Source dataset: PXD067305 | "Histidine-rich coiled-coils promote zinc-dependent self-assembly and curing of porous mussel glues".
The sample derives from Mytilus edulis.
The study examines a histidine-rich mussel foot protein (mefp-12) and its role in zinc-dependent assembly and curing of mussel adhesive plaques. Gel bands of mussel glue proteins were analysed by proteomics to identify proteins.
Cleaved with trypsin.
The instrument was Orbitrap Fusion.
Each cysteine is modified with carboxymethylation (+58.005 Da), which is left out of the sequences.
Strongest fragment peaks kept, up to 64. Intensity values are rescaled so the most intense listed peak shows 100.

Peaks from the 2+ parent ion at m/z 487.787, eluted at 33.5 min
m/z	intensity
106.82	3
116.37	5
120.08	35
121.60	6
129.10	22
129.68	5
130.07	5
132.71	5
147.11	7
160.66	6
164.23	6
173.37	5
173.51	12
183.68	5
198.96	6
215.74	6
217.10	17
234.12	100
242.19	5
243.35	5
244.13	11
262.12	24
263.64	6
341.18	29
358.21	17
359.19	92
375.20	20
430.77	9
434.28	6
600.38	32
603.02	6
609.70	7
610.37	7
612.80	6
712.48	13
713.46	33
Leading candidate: NFILKPN(deam)K - 95%
PTMs: deamidation on N7
Intensity explained: 72%
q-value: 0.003
Protein: Uncharacterized protein (MEDL_48358, A0A8S3TQ41)
Residues: 1259-1266
Ions assigned:
* 147.11 = y1
* 359.19 = y3
* 600.38 = y5
* 713.46 = y6
* 430.77 = y7^2
* 262.12 = b2
* 375.20 = b3
* 129.10 = y1-18
* 244.13 = y2-18
* 341.18 = y3-18
* 234.12 = a2
* 242.19 = internal LK
* 120.08 = imm(F)